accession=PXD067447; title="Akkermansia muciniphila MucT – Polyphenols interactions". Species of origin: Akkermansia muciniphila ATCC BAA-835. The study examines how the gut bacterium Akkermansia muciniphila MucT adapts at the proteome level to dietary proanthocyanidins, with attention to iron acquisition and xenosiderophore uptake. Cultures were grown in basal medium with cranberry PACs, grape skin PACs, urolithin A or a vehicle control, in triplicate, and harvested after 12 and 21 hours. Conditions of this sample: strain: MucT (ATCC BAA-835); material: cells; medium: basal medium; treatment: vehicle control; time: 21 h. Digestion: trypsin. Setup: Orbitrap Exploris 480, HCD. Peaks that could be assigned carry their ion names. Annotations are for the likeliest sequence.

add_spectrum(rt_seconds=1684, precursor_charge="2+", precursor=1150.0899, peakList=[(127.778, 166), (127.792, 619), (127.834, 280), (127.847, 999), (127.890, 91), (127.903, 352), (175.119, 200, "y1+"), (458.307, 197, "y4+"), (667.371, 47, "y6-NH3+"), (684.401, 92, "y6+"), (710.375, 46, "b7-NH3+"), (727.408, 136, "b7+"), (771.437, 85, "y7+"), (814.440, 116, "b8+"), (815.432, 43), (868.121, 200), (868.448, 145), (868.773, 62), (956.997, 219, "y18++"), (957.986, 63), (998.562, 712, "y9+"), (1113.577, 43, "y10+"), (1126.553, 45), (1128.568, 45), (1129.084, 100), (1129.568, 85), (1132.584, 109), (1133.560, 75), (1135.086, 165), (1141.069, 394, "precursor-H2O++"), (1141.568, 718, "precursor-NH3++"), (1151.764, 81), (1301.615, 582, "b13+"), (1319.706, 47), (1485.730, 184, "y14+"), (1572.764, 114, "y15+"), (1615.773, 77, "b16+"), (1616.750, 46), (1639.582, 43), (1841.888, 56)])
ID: LSGEALRSPGSMDNISPEIVAR, 90%
PTMs: none; Elemental formula: C96H163N29O34S; Share of listed intensity explained: 50%; Backbone bonds with an ion: 9 of 21; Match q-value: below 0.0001; Neutral mass: 2298.165 Da